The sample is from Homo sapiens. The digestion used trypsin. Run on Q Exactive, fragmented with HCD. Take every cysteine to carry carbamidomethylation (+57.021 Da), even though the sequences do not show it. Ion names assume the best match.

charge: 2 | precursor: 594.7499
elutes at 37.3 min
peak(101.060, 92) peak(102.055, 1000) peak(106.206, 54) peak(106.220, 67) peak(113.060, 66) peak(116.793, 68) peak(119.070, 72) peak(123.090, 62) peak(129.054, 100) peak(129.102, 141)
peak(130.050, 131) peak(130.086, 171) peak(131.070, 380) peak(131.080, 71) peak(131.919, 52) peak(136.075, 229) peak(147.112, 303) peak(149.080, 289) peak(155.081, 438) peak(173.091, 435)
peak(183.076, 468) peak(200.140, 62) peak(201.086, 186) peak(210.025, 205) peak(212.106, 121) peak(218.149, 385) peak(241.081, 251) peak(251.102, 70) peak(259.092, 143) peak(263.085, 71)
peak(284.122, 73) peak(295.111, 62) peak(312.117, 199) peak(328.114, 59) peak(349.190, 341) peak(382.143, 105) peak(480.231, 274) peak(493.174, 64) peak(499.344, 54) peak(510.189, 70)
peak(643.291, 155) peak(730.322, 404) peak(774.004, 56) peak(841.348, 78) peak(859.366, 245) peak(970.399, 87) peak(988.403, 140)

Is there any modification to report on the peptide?
No, none.

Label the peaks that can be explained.
102.055 → a1
129.102 → y1-18
130.086 → y1-17
136.075 → imm Y
147.112 → y1
173.091 → a2
183.076 → b2-18
200.140 → y2-18
201.086 → b2
218.149 → y2
241.081 → int EE-18
251.102 → int SY
259.092 → int EE
263.085 → int MM
295.111 → int YM
312.117 → b3-18
349.190 → y3
382.143 → int SYM
480.231 → y4
643.291 → y5
730.322 → y6
841.348 → y7-18
859.366 → y7
970.399 → y8-18
988.403 → y8

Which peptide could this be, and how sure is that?
1. EAEESYMMAK, probability 99%